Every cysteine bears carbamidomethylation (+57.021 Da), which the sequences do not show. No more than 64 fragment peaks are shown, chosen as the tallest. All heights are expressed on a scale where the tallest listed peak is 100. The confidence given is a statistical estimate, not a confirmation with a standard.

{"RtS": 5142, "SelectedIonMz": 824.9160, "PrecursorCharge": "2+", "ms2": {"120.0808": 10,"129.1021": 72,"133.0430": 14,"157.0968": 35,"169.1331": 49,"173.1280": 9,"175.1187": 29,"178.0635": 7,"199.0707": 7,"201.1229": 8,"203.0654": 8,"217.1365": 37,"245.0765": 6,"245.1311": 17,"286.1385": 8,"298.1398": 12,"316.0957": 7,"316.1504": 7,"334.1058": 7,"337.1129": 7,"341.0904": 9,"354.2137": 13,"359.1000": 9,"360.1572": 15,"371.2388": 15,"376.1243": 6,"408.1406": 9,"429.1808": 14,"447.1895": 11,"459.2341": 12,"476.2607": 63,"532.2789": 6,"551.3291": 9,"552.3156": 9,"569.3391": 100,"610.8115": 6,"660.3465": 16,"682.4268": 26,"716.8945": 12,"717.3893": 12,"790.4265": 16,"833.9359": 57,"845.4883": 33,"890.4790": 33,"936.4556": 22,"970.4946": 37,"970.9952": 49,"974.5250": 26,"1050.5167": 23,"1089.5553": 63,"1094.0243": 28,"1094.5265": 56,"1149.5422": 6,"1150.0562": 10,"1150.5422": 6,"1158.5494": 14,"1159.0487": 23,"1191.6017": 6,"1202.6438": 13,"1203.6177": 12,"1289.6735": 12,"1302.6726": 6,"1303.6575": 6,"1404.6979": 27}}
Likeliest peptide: LMDSIDEYIPTPVR, probability 0.99
Modified residues: none; Calculated mass: 1647.8178 Da; Mass error: -0.2 ppm; Bonds covered: 10 of 13; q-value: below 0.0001; Order taken from the database: L1-M2, P10-T11, P12-V13
Fragment ions: 175.1187 is y1, 217.1365 is a2, 245.1311 is b2, 298.1398 is internal DSI-H2O, 316.0957 is internal MDS-H2O, 316.1504 is internal DSI, 334.1058 is internal MDS, 354.2137 is y3-NH3, 360.1572 is b3, 371.2388 is y3, 408.1406 is internal DEY, 429.1808 is b4-H2O, 447.1895 is b4, 551.3291 is y5-H2O, 552.3156 is y5-NH3, 569.3391 is y5, 682.4268 is y6, 845.4883 is y7, 974.5250 is y8, 1089.5553 is y9, 1202.6438 is y10, 1289.6735 is y11, 1404.6979 is y12

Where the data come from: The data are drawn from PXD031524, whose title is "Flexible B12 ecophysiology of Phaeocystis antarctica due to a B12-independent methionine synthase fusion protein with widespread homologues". The biological material was derived from Phaeocystis antarctica. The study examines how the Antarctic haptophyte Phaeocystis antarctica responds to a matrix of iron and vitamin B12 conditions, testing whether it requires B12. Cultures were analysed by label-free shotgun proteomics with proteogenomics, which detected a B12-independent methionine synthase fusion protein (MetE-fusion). Enzyme: trypsin. Instrument used: Q Exactive.